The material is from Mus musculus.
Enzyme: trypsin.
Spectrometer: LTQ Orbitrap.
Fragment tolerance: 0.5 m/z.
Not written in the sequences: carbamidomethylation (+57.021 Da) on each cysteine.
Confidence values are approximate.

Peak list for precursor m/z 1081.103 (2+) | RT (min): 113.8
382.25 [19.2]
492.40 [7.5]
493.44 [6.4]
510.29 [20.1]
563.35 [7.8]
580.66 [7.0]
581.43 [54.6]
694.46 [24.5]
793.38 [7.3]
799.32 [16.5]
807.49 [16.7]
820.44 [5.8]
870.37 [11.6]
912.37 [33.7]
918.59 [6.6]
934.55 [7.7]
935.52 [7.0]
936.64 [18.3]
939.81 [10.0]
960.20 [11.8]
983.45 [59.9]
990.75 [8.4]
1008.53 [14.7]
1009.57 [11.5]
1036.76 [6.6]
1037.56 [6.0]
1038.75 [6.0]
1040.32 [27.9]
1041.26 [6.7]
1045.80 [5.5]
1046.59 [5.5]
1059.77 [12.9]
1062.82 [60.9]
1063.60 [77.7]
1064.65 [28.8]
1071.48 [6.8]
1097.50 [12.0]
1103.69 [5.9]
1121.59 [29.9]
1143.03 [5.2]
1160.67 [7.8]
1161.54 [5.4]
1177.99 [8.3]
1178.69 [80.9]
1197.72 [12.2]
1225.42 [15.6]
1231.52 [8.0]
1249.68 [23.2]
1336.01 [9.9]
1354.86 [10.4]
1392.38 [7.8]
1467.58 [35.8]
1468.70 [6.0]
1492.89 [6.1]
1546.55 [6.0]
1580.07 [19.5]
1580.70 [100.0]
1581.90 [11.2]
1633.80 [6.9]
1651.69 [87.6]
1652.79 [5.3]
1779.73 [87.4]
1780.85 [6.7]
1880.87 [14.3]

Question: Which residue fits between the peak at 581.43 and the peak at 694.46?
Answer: The separation is 113.03, consistent with leucine or isoleucine (L/I) at residue mass 113.08.

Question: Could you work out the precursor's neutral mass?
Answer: First m/z − 1.00728, then × 2: 2160.191 Da.

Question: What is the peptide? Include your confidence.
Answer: MADAIILAIAGGQELLAQTQK(+6.02)
Certainty: secure

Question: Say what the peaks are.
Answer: b16 1580.70, b17 1651.69, b18 1779.73, y11 1178.69, b10 983.45, y5 581.43, b15 1467.58, b9 912.37, y10 1121.59, b11 1040.32, y6 694.46, y12 1249.68, y4 510.29, y3 382.25, y8 936.64, y7 807.49, b8 799.32, b13 1225.42, b19 1880.87, b12 1097.50, b16 iso1 1581.90, b14 1354.86, y12-H2O 1231.52, y11-H2O 1160.67, y5-H2O 563.35, b17-H2O 1633.80, b11 iso1 1041.26, b18 iso1 1780.85, y8-H2O 918.59, b15 iso1 1468.70, y10-H2O 1103.69, b17 iso1 1652.79

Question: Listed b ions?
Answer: b8, b9, b10, b11, b12, b13, b14, b15, b16, b17, b18 and b19.

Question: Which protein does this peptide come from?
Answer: Protein transport protein Sec31A (Sec31a, Q3UPL0), residues 594 to 614.